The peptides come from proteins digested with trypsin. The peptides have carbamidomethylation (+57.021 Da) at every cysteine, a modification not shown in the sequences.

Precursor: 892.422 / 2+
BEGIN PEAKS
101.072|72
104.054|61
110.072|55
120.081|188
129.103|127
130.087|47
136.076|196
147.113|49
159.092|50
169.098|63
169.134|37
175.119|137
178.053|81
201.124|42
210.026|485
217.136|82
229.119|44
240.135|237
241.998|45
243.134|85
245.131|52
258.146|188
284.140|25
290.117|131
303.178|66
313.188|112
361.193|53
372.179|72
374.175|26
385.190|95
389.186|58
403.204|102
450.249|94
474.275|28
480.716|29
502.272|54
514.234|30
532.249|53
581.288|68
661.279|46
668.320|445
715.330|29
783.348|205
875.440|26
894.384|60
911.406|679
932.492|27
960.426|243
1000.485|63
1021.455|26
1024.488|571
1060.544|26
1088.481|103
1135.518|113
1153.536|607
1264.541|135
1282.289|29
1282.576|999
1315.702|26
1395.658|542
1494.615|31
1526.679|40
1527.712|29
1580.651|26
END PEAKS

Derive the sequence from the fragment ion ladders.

Converting the precursor at m/z 892.422 (2+) to neutral mass gives 1782.829 Da.

y series, reading in from the C-terminus, initial value water plus a proton (19.018):
y1 175.119: +156.101 = R
y2 303.178: +128.059 = Q
y3 450.249: +147.071 = F
y4 581.288: +131.039 = M
y5 668.320: +87.032 = S
y6 783.348: +115.028 = D
y7 911.406: +128.058 = Q
y8 1024.488: +113.082 = L/I
y9 1153.536: +129.048 = E
y10 1282.576: +129.040 = E
y11 1395.658: +113.082 = L/I
From the final y ion to the full peptide (MH+): 388.18 = a gap of unknown composition

From the N-terminus, the b series, with one proton (1.007) as its origin:
b? 258.146: +257.139 = maybe E + K, or R + T; order not shown
b? 389.186: +131.040 = M
b? 502.272: +113.086 = L/I

So far the sequence reads {257.139}MLEELQDSMFQR, with masses in place of the unread parts. Each L may be isoleucine.

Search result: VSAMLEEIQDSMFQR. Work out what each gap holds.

257.139 = VSA (calculated 257.138)
Whole peptide: calculated 1782.828 Da, measured 1782.829.

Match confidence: confident
Fragment assignments:
mz,ion
175.119,y1 +R
303.178,y2 +Q
450.249,y3 +F
581.288,y4 +M
668.320,y5 +S
783.348,y6 +D
911.406,y7 +Q
1024.488,y8 +I
1153.536,y9 +E
1282.576,y10 +E
1395.658,y11 +L
258.146,b3 +VSA
389.186,b4 +M
502.272,b5 +L
894.384,y7-NH3
1135.518,y9-H2O
169.098,b2-H2O
240.135,b3-H2O
361.193,a4
474.275,a5
217.136,int. ML-CO
243.134,int. LE
245.131,int. ML
290.117,int. SAM
372.179,int. LEE
374.175,int. MLE
403.204,int. SAML
101.072,immonium Q
104.054,immonium M
120.081,immonium F